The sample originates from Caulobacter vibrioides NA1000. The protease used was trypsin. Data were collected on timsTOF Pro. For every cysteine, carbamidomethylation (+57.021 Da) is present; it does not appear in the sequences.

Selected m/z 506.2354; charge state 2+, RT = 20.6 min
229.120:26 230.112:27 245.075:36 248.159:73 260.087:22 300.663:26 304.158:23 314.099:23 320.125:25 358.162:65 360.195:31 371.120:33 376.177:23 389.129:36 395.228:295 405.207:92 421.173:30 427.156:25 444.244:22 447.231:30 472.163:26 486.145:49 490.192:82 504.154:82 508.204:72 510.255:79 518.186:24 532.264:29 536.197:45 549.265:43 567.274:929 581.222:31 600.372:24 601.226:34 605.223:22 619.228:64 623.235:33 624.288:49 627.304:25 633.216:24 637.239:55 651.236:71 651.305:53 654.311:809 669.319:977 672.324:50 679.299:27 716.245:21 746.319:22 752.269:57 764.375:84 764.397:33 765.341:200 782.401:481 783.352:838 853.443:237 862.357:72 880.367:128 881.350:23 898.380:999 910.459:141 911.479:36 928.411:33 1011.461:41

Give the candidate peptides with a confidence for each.
LDESGDFTK
Reliability: 99%

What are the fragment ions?
229.120 is b2+ | 245.075 is DE internal | 248.159 is y2+ | 260.087 is SGD internal | 320.125 is GDF internal | 358.162 is b3+ | 389.129 is DESG internal | 395.228 is y3+ | 421.173 is GDFT internal | 510.255 is y4+ | 549.265 is y5-H2O+ | 567.274 is y5+ | 654.311 is y6+ | 765.341 is y7-H2O+ | 783.352 is y7+ | 880.367 is y8-H2O+ | 881.350 is y8-NH3+ | 898.380 is y8+ | 1011.461 is p+
Another precursor seems to contribute: TGALTYTER, charge 2, m/z 506.26; its peaks: 230.112 is b3+ | 405.207 is y3+ | 444.244 is b5+ | 669.319 is y5+ | 782.401 is y6+ | 853.443 is y7+ | 910.459 is y8+